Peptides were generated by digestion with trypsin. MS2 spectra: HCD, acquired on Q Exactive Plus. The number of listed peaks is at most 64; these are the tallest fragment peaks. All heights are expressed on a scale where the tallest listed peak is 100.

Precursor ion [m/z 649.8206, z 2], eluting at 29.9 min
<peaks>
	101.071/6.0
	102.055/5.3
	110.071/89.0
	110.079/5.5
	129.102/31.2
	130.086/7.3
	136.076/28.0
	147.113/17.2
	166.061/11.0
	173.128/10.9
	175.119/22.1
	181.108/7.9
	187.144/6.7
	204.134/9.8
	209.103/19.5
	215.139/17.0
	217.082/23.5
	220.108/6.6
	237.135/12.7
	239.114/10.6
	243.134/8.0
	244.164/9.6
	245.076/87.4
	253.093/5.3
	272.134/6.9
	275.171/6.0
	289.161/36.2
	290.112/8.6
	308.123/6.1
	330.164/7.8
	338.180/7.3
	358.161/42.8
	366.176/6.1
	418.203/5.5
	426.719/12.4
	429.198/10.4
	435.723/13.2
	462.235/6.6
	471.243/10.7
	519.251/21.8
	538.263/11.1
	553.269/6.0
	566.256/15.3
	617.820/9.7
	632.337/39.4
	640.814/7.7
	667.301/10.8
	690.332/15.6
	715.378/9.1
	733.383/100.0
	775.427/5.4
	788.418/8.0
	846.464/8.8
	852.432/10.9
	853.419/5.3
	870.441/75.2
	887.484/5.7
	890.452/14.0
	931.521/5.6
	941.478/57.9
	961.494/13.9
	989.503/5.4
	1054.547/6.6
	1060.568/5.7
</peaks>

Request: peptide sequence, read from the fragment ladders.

The precursor at m/z 649.8206, charge 2+, has a neutral mass of 1297.627 Da.

y ions in order from the C-terminus, measured from water plus a proton (19.018):
y1 175.119: +156.101 = R
y2 289.161: +114.042 = N
y3 418.203: +129.042 = E
y4 519.251: +101.048 = T
y5 632.337: +113.086 = L/I
y6 733.383: +101.046 = T
y7 870.441: +137.058 = H
y8 941.478: +71.037 = A
From the last y ion to the intact peptide (MH+): 357.16 = unidentified residues

b ladder (N-terminus first), start = proton (1.007):
b(n) 358.161: +357.154 = unidentified residues
b(n) 429.198: +71.037 = A
b(n) 566.256: +137.058 = H
b(n) 667.301: +101.045 = T

Partial sequence: <gap 357.154>AHTLTENR. Mass does not tell L from I, so L stands for either.

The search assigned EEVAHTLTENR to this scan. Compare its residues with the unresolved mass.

357.154: EEV, 357.154 by calculation
The whole peptide comes to 1297.626 Da, against 1297.627 measured.

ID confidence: almost certain, 99%
Fragment annotation:
a1 102.055
Imm-H 110.071
y1 175.119
internal AH-CO 181.108
internal TL-CO 187.144
internal AH 209.103
internal TL 215.139
internal HT 239.114
y2-NH3 272.134
y2 289.161
a3 330.164
b3 358.161
y3 418.203
y7-H2O++ 426.719
b4 429.198
y7++ 435.723
y8-H2O++ 462.235
y8++ 471.243
y4 519.251
a5 538.263
b5 566.256
y5 632.337
prec-H2O++ 640.814
b6 667.301
y6-H2O 715.378
y6 733.383
y7-H2O 852.432
y7-NH3 853.419
y7 870.441
y8 941.478